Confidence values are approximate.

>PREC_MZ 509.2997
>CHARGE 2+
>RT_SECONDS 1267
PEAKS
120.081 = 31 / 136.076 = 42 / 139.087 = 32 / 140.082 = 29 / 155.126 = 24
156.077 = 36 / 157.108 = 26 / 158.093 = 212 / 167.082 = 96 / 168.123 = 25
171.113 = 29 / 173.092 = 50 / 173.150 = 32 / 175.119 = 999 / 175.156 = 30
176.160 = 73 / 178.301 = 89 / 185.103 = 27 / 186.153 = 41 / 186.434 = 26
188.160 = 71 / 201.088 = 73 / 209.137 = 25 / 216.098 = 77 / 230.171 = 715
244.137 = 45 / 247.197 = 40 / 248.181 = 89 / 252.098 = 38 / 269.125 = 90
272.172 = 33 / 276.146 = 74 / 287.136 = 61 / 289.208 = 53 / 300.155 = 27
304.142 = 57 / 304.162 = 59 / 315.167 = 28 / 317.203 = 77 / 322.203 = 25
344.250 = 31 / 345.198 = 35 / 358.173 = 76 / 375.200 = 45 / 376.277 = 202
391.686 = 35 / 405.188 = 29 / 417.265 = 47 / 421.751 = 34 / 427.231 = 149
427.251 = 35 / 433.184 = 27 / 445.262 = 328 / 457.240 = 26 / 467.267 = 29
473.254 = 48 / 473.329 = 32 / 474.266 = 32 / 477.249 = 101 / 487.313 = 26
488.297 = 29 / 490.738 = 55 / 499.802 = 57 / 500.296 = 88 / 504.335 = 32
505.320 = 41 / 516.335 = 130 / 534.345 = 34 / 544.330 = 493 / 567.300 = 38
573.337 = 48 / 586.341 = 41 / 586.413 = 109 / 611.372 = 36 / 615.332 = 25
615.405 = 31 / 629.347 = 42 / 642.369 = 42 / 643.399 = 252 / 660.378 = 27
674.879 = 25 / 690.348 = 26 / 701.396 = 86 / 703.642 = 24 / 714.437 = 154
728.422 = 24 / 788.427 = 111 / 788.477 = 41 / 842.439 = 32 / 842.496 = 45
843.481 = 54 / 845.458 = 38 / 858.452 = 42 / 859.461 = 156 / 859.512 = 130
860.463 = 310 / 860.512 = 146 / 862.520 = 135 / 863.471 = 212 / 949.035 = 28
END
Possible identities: {"[+229.1629]-SQVVAER": "secure, 99%"}
Modifications: a TMT 6/10/11-plex tag on the N-terminus
Monoisotopic mass: 1016.5817 Da
Precursor mass error: +3.0 ppm
Share of listed intensity explained: 49%
Cleavages seen: 6 of 6
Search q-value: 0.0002
Source protein: Coronin-6 (Coro6, Q920M5)
Species: Mus musculus
Observed mass: 1016.585 Da
Ion assignments:
m/z 157.108: y1-H2O
m/z 158.093: y1-NH3
m/z 175.119: y1
m/z 230.171: tag ion
m/z 287.136: y2-NH3
m/z 289.208: a1
m/z 300.155: int. VAE
m/z 304.162: y2
m/z 317.203: b1
m/z 358.173: y3-NH3
m/z 375.200: y3
m/z 417.265: a2
m/z 427.251: b2-H2O
m/z 445.262: b2
m/z 457.240: y4-NH3
m/z 474.266: y4
m/z 500.296: precursor-H2O 2+
m/z 516.335: a3
m/z 544.330: b3
m/z 573.337: y5
m/z 615.405: a4
m/z 643.399: b4
m/z 701.396: y6
m/z 714.437: b5
m/z 843.481: b6

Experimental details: Source organism: Mus musculus. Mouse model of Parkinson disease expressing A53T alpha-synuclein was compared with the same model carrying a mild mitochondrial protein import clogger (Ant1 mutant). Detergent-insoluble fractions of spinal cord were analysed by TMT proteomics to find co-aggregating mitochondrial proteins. Sample conditions: material: spinal cord, Triton X-100 insoluble fraction; extract: 0.5% Triton X-100 insoluble fraction. Digestion was done with trypsin. Acquired on Orbitrap Fusion Lumos.